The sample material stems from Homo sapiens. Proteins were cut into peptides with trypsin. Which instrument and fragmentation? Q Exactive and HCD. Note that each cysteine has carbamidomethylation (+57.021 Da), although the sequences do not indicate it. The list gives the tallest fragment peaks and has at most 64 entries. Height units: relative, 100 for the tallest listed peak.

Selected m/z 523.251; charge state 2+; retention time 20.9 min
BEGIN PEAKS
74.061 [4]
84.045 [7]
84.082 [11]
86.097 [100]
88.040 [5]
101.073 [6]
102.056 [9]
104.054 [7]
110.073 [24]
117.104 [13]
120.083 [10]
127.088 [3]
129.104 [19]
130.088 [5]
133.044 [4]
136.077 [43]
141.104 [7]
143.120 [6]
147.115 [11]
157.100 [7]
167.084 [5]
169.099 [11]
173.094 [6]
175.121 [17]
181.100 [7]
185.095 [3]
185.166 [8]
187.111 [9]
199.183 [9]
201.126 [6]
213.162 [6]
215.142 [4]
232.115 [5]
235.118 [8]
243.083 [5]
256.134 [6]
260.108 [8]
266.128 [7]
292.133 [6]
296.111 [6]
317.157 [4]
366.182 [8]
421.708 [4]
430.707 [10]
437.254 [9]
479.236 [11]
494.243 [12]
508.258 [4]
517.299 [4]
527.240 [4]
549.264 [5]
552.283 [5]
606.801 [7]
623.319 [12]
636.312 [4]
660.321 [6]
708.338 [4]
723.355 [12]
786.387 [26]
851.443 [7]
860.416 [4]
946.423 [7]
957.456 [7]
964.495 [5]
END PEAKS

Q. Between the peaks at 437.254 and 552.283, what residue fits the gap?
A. Difference 115.029, in line with aspartate (D) (residue mass 115.027).

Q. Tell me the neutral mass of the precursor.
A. Multiplying (m/z − 1.00728) by 2 gives a neutral mass of 1044.487 Da.

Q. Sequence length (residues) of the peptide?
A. Residue count: 8.

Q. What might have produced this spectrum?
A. VCYADVYR
Probability correct: 99%

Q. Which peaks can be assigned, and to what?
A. y1 +R at 175.12, y3 +VY at 437.25, y4 +D at 552.28, y5 +A at 623.32, y6 +Y at 786.39, y7 +C at 946.42, b2 +VC at 260.11, a2 at 232.12, D immonium at 88.04, C(cam) immonium at 133.04, Y immonium at 136.08